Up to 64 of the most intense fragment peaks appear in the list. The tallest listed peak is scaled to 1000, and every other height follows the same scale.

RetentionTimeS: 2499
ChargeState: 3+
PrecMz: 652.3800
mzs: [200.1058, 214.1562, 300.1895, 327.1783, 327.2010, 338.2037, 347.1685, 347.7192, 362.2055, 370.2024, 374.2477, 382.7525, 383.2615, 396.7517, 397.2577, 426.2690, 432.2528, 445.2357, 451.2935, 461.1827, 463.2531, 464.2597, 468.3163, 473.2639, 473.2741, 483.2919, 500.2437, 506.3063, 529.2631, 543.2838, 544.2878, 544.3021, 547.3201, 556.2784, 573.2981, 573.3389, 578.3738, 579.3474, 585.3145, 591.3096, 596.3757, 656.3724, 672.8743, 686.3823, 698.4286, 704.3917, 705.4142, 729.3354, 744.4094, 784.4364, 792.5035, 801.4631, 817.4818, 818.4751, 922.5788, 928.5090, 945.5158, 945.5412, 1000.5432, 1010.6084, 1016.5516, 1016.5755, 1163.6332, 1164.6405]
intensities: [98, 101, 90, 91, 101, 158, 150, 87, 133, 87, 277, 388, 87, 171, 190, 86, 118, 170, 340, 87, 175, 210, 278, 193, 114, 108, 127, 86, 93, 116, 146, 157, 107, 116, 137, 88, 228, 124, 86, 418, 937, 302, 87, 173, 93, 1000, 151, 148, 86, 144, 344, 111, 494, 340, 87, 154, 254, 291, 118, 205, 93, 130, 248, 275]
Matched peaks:
y7+	704.3917
b5+	596.3757
y8+	817.4818
y6+	591.3096
b7+	792.5035
b4-NH3+	451.2935
y9+	945.5412
b4+	468.3163
y11+ M+1	1164.6405
y11+	1163.6332
b5-H2O+	578.3738
y9-H2O++	464.2597
b9+	1010.6084
y5+	463.2531
y7-H2O+	686.3823
y5-H2O+	445.2357
b3-NH3+	338.2037
y9-NH3+	928.5090
y6-H2O+	573.2981
y4+	362.2055
y10+	1016.5755
b5-NH3+	579.3474
y9++	473.2741
int(QLIQ)	483.2919
a2+	214.1562
int(AQ)	200.1058
int(AQLI)	426.2690
y14++	744.4094
Likeliest peptide: QILLQPVFAQLIQTASGK (99%)
Calculated monoisotopic mass: 1954.1251 Da
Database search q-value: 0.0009
Protein match: photosystem I (psaB, D9IXI4)
Protein positions: 863-880
Observed mass: 1954.118 Da
Residues the ladder does not order: Q1-L4, P6-V7, A15-K18

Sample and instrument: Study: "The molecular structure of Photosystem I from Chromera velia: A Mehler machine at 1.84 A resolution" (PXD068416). The sample was obtained from Chromera velia. Sample details: extract: in-gel tryptic digest. Proteins were cut into peptides with trypsin. Acquisition was done on timsTOF SCP.